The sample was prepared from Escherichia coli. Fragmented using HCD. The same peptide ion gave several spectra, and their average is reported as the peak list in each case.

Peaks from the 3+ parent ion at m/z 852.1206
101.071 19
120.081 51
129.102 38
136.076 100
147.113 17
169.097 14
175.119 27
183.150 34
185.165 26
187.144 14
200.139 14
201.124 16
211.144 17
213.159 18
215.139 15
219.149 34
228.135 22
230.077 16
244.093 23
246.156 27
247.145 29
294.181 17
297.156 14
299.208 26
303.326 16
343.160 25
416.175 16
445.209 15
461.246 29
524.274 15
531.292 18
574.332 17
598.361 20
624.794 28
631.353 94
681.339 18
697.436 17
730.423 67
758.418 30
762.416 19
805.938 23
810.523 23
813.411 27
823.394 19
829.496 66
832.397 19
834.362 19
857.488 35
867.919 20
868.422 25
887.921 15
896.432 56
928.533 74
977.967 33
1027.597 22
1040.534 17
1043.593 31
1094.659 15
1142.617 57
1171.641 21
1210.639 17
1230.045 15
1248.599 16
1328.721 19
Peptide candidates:
1) EGGVNDLKNIGLTAQ(deam)DVVVGIAASGR: more likely than not
2) EGGVNDLKN(deam)IGLTAQDVVVGIAASGR: less likely
3) EGGVN(deam)DLKNIGLTAQDVVVGIAASGR: less likely
The fragments leave the site open.
Identified fragments (first sequence):
y1: 175.119
b3: 244.093
b4: 343.160
y5: 461.246
y6: 574.332
y7: 631.353
y8: 730.423
y17-17^2: 805.938
b8: 813.411
y9: 829.496
b10: 1040.534
y11: 1043.593
b12: 1210.639